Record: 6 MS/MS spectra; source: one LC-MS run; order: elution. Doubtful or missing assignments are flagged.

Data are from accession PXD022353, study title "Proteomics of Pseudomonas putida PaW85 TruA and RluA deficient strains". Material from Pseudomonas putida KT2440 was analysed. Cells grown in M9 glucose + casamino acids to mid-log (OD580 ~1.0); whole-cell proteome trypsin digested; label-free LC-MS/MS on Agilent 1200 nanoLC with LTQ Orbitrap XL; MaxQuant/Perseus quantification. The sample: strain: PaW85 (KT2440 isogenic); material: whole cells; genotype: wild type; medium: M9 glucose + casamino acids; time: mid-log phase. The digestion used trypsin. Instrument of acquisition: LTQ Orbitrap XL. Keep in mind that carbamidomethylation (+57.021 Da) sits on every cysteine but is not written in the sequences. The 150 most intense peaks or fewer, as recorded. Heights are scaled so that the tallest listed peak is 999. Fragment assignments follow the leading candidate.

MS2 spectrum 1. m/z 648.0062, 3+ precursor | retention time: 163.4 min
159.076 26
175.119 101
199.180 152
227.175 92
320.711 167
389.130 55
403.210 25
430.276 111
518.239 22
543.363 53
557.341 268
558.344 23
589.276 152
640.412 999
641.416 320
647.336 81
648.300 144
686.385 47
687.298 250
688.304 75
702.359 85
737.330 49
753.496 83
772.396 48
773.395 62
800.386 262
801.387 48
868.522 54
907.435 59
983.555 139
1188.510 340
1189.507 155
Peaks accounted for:
- 175.119: y1 +R
- 430.276: y4 +ALA
- 543.363: y5 +L
- 640.412: y6 +P
- 320.711: y6^2
- 753.496: y7 +L
- 868.522: y8 +D
- 983.555: y9 +D
- 687.298: b7
- 800.386: b8 +I
- 1188.510: b12
- 772.396: a8
- 159.076: internal SA
- 389.130: internal SADD
- 641.416: y6+i
- 688.304: b7+i
- 773.395: a8+i
- 801.387: b8+i
- 1189.507: b12+i
Proposed peptides:
* VRDDGSGISADDLPLALAR with an M+1 precursor | moderate, 75%
* VRDDGSGIASDDLPLALAR with an M+1 precursor | very weak, 20%
Neutral mass: 1940.997 Da (M+1 peak)

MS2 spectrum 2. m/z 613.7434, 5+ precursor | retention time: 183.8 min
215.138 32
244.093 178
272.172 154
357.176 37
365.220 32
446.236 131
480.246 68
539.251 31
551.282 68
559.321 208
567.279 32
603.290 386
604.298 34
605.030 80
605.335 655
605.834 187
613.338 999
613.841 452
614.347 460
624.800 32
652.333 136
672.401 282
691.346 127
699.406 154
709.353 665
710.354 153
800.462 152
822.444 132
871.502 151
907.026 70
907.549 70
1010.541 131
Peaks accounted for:
- 365.220: y3 +FAK
- 480.246: y4 +D
- 551.282: y5 +A
- 652.333: y6 +T
- 709.353: y7 +G
- 822.444: y8 +I
- 907.026: b16^2
- 605.030: b16^3
- 691.346: y7-H2O
- 357.176: internal QDI
- 710.354: y7+i
Proposed peptides:
* LVLRPLLASHKQDIIDQATEIGTADFAK with an M+1 precursor | strong, 90%
Formula: C137H227N37O42
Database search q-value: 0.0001
Protein match: tRNA sulfurtransferase (thiI, Q88CY4)
Organism: Pseudomonas putida
Neutral mass: 3063.681 Da (M+1 peak)
Residues whose order the peaks leave open: L1-D16, Q17-E20, F26-K28

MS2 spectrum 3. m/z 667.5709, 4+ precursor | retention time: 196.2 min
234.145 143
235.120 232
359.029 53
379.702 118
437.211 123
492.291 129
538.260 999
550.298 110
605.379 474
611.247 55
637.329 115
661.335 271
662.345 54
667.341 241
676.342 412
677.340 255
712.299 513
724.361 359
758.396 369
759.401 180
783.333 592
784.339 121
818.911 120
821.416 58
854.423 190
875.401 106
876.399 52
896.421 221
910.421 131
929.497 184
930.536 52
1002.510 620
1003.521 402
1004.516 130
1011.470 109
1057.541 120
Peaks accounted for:
- 234.145: y2 +SK
- 611.247: y5 +MMD
- 712.299: y6 +T
- 783.333: y7 +A
- 896.421: y8 +L
- 784.339: y7+i
Proposed peptides:
* SKGVDFSASMKDSLSTQLATMMDSK with an M+2 precursor | weak, 60%
Neutral mass: 2666.254 Da (M+2 peak)

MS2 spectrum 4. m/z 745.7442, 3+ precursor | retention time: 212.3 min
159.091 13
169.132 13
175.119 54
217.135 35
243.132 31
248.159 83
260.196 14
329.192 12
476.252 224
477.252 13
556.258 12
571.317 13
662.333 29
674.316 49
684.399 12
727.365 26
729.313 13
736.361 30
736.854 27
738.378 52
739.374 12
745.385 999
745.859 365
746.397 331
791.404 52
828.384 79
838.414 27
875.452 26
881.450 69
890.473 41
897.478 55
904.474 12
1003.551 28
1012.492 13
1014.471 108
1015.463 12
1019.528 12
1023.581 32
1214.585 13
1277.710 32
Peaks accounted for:
- 260.196: y2 +LK
- 791.404: y7
- 890.473: y8 +V
- 1019.528: y9 +E
- 904.474: b8
- 1003.551: b9 +V
Proposed peptides:
* IVKVSDDFVVLEVSDTVELK with an M+1 precursor | strong, 90%
Formula: C101H168N22O34
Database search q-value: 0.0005
Protein match: Sec translocon accessory complex subunit YajC (yajC, Q88PL6)
Organism: Pseudomonas putida
Neutral mass: 2234.211 Da (M+1 peak)
Residues whose order the peaks leave open: I1-F8, V10-L11, S14-E18, L19-K20

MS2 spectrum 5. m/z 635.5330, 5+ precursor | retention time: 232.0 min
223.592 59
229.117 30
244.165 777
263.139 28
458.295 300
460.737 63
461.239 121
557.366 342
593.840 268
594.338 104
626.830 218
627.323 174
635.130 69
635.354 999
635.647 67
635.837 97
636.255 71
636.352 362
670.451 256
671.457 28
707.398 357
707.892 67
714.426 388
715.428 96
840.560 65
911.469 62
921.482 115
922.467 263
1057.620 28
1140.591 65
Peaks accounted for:
- 244.165: y2 +PK
- 458.295: y4 +TL
- 557.366: y5 +V
- 670.451: y6 +L
- 840.560: y8 +GL
- 635.130: p^5
- 671.457: y6+i
Proposed peptides:
* AKFMGPEGVGNDSISQIAQNASEGLLVTLPK with an M+2 precursor | weak, 50%
Neutral mass: 3172.629 Da (M+2 peak)

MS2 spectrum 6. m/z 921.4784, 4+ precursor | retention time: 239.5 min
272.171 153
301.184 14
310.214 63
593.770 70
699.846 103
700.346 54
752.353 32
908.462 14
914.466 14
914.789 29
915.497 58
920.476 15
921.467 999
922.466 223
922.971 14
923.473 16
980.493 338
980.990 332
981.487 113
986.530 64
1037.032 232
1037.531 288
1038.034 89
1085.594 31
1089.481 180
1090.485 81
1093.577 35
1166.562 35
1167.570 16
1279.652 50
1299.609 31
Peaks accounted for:
- 915.497: y8
- 986.530: y9 +A
- 1085.594: y10 +V
- 980.493: y20^2
- 1037.032: y21^2 +I
- 1093.577: y22^2 +L
- 1089.481: b12
- 1299.609: b14 +PL
- 914.466: y19-NH3^2
- 310.214: internal VPL
- 980.990: y20^2+i
- 981.487: y20^2+2i
- 1037.531: y21^2+i
- 1038.034: y21^2+2i
- 1090.485: b12+i
Proposed peptides:
* FSADPADASAGVPLVVLIN[+0.9840]GGSASASEIVAGALQDQKR | weak, 50%
Neutral mass: 3681.884 Da